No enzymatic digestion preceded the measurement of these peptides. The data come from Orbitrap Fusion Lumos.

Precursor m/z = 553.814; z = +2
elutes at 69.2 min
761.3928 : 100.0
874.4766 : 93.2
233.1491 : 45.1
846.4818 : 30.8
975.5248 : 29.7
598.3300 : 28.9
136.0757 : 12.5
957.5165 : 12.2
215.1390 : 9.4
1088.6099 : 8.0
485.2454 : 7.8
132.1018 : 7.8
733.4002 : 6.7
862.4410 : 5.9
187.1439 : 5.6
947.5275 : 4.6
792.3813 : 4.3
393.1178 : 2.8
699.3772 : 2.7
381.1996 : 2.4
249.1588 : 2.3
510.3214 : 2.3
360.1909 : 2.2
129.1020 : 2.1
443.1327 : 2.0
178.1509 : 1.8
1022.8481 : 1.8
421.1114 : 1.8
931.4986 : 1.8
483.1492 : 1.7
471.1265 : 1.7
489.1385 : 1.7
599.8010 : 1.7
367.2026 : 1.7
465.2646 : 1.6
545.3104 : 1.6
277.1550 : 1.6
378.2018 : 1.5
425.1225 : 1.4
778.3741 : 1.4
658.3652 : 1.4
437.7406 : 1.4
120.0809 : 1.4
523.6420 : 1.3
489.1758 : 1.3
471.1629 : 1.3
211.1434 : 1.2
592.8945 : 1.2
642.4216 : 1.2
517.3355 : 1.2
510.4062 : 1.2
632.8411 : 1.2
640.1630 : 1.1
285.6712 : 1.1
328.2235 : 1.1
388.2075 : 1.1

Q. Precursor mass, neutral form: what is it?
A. 1105.613 Da, calculated as (m/z − 1.00728) × 2.

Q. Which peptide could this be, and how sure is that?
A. VRNDIYITL (almost certain, 98%)

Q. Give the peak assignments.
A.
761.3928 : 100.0 [b6]
874.4766 : 93.2 [b7]
233.1491 : 45.1 [y2]
846.4818 : 30.8 [a7]
975.5248 : 29.7 [b8]
598.3300 : 28.9 [b5]
136.0757 : 12.5 [Y immonium]
957.5165 : 12.2 [b8-H2O]
215.1390 : 9.4 [y2-H2O]
1088.6099 : 8.0 [?]
485.2454 : 7.8 [b4]
132.1018 : 7.8 [y1]
733.4002 : 6.7 [a6]
862.4410 : 5.9 [?]
187.1439 : 5.6 [?]
947.5275 : 4.6 [a8]
792.3813 : 4.3 [?]
393.1178 : 2.8 [?]
699.3772 : 2.7 [?]
381.1996 : 2.4 [b6^2]
249.1588 : 2.3 [internal-IY-CO]
510.3214 : 2.3 [?]
360.1909 : 2.2 [internal-YIT-H2O]
129.1020 : 2.1 [?]
443.1327 : 2.0 [?]
178.1509 : 1.8 [?]
1022.8481 : 1.8 [?]
421.1114 : 1.8 [?]
931.4986 : 1.8 [?]
483.1492 : 1.7 [?]
471.1265 : 1.7 [?]
489.1385 : 1.7 [?]
599.8010 : 1.7 [?]
367.2026 : 1.7 [?]
465.2646 : 1.6 [?]
545.3104 : 1.6 [?]
277.1550 : 1.6 [internal-IY]
378.2018 : 1.5 [internal-YIT]
425.1225 : 1.4 [?]
778.3741 : 1.4 [?]
658.3652 : 1.4 [?]
437.7406 : 1.4 [b7^2]
120.0809 : 1.4 [?]
523.6420 : 1.3 [?]
489.1758 : 1.3 [?]
471.1629 : 1.3 [?]
211.1434 : 1.2 [?]
592.8945 : 1.2 [?]
642.4216 : 1.2 [?]
517.3355 : 1.2 [?]
510.4062 : 1.2 [?]
632.8411 : 1.2 [?]
640.1630 : 1.1 [?]
285.6712 : 1.1 [?]
328.2235 : 1.1 [y3-H2O]
388.2075 : 1.1 [?]

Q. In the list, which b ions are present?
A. b4, b5, b6, b7 and b8.

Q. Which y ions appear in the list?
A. y1 and y2.

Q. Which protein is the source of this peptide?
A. Dedicator of cytokinesis protein 2 (DOCK2, Q92608), residues 422 to 430.